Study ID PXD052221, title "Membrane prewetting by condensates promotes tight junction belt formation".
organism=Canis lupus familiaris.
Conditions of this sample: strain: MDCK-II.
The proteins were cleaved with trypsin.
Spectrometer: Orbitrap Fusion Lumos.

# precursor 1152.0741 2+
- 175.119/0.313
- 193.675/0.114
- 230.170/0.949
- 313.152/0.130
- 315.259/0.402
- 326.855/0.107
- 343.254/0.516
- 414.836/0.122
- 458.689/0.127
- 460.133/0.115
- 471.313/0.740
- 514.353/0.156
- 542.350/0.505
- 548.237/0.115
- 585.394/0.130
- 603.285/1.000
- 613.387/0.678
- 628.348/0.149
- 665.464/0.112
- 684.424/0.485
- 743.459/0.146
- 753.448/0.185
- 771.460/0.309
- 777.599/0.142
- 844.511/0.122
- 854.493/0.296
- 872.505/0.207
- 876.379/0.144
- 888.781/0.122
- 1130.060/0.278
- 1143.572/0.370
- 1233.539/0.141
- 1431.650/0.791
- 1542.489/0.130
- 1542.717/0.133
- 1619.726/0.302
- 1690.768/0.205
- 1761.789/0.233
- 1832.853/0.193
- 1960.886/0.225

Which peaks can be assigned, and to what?
y6 = 603.285, whole tag = 230.170, y15 = 1431.650, b2 = 471.313, b4 = 613.387, b1 = 343.254, b3 = 542.350, b5 = 684.424, a1 = 315.259, p-NH3(2+) = 1143.572, y1 = 175.119, b6 = 771.460, y17 = 1619.726, b7-H2O = 854.493, y19 = 1761.789, y21 = 1960.886, b7 = 872.505, y18 = 1690.768, y20 = 1832.853, b6-H2O = 753.448, a3 = 514.353, a6 = 743.459, y9 = 876.379, y13 = 1233.539, a4 = 585.394, int PTN = 313.152, a7 = 844.511

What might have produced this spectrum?
(tmt)-IQAAASTPTNATAASDANAGDR
Confidence: 99%

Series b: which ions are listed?
b1, b2, b3, b4, b5, b6 and b7.